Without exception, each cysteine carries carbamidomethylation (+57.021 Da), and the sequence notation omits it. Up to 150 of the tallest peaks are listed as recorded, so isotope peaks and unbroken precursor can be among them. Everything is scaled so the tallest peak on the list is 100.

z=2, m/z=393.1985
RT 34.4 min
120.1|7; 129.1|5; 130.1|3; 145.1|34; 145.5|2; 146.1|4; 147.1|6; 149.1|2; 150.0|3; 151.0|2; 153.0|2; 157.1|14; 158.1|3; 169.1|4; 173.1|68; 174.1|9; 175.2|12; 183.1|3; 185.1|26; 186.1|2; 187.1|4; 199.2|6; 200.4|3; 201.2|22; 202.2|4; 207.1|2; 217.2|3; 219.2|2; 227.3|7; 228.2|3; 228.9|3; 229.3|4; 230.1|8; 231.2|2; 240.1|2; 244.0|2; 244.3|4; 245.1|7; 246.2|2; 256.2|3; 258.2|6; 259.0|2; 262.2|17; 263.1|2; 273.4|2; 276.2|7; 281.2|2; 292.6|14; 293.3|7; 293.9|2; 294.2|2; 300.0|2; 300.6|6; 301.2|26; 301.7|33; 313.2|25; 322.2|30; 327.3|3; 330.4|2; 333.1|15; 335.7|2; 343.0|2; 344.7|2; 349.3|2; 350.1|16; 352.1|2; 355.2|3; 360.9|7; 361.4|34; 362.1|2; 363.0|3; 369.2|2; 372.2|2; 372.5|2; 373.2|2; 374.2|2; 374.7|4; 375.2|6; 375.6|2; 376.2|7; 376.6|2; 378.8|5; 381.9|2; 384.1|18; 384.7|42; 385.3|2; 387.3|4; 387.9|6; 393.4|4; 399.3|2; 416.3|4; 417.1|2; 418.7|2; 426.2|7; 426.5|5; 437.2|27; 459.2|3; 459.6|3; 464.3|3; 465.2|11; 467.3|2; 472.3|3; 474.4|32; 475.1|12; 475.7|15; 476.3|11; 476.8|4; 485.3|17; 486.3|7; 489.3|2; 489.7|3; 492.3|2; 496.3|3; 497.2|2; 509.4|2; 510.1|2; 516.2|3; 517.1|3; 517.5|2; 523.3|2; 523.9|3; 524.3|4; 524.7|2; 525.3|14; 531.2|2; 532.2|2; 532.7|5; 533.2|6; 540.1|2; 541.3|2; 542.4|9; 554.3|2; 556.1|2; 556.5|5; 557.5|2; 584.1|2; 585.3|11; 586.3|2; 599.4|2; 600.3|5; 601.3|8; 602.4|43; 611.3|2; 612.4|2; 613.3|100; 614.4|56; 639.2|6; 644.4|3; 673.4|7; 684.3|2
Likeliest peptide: TAGAYFR (confident)
Modified residues: none
Formula: C36H52N10O10
Monoisotopic mass: 784.3868 Da
Error: -5.5 ppm
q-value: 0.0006
Protein: Non-specific serine/threonine protein kinase (AB1Y20_014301, A0AB34IFE2)
Position in protein: 1142-1148
Organism: Prymnesium parvum
Measured neutral mass: 784.382 Da
Assignments:
120.1,immonium F
145.1,a(2)
157.1,y(1)-H2O
173.1,b(2)
175.2,y(1)
230.1,b(3)
301.2,b(4)
322.2,y(2)
384.1,precursor-H2O++
464.3,b(5)
485.3,y(3)
486.3,y(3) 13C
613.3,y(5)

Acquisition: Species: Prymnesium parvum. Conditions of this sample: strain: 12B1; material: lyophilized cell pellet; extract: tryptic peptides (urea/SDS lysate). Protease: trypsin. How were the spectra acquired? On Orbitrap Fusion, using CID. Fragment tolerance: 0.5 m/z.